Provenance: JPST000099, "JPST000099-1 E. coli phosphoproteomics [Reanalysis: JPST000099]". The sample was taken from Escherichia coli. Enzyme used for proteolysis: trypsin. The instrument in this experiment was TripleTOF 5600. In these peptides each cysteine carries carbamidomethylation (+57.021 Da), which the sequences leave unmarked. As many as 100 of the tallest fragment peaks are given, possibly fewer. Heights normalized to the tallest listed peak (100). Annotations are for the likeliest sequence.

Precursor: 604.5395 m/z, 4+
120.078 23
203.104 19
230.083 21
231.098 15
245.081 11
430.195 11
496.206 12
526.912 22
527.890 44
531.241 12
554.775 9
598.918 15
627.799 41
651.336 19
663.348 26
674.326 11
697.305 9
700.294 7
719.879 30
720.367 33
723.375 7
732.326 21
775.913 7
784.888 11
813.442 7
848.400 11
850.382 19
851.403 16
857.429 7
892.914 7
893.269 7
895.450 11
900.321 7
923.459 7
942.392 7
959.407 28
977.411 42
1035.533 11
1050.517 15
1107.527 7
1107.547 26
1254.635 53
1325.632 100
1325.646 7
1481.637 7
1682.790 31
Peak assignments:
  850.382 y7
  1107.547 y9
  1254.635 y10
  627.799 y10^2
  1325.646 y11
  719.879 y12^2
  1682.790 y14
  231.098 b2
  430.195 b4
  531.241 b5
  977.411 b9
  959.407 b9-H2O
  203.104 a2
Interpretation: TEQATTTDELAFTRPYGEQEK
Est. probability: 90%
PTMs: none | Formula: C103H159N27O40 | Bond coverage: 9 of 20 | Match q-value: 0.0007 | Protein match: Malate synthase A (aceB, P08997) | Protein positions: 2-22